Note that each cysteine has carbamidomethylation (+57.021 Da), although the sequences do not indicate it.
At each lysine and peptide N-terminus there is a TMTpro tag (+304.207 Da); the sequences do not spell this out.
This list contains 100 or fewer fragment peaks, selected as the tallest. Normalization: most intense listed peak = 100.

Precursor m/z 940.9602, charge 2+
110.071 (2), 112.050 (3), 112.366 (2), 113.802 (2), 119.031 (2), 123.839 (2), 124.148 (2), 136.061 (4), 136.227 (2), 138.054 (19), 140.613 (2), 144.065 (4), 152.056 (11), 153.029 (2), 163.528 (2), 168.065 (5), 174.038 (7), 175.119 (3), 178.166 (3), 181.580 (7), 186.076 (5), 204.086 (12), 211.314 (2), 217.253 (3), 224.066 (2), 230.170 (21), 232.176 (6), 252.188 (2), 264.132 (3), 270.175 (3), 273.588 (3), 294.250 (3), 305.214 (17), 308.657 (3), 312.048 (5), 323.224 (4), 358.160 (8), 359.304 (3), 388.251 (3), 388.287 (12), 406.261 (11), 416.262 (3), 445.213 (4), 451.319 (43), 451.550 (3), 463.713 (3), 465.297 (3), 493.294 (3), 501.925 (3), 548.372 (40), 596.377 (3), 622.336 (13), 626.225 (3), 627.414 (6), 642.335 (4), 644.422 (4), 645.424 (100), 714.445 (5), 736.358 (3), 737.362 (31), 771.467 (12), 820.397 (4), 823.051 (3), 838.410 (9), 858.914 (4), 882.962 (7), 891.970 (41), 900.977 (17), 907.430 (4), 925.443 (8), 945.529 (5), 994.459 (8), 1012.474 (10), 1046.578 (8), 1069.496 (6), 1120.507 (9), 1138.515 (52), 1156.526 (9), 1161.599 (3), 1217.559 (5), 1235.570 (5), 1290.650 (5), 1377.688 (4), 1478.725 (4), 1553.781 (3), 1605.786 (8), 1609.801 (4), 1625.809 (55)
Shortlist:
* TSEDTSSGS[+79.9663]PPK | 0.99
Formula: C63[13C]14H128N15[15N]4O32P | Error: -0.2 ppm | Backbone bonds with an ion: 11 of 11 | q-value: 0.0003 | Source protein: Apoptosis inhibitor 5 (Api5, O35841) | Position in protein: 456-467
Assigned peaks:
| m/z | ion |
|---|---|
| 451.319 | y1 +K |
| 548.372 | y2 +P |
| 645.424 | y3 +P |
| 406.261 | b1 +T |
| 493.294 | b2 +S |
| 622.336 | b3 +E |
| 737.362 | b4 +D |
| 838.410 | b5 +T |
| 925.443 | b6 +S |
| 1012.474 | b7 +S |
| 1069.496 | b8 +G |
| 627.414 | y3-H2O |
| 714.445 | y4-H3PO4 |
| 771.467 | y5-H3PO4 |
| 945.529 | y7-H3PO4 |
| 1046.578 | y8-H3PO4 |
| 1161.599 | y9-H3PO4 |
| 1290.650 | y10-H3PO4 |
| 1377.688 | y11-H3PO4 |
| 820.397 | b5-H2O |
| 907.430 | b6-H2O |
| 994.459 | b7-H2O |
| 1138.515 | b9-H3PO4 |
| 1235.570 | b10-H3PO4 |
| 465.297 | a2 |
| 891.970 | precursor-H3PO4(2+) |
| 305.214 | whole tag |

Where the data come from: Source species: Mus musculus. The sample was digested using trypsin. Instrument of acquisition: Orbitrap Fusion Lumos.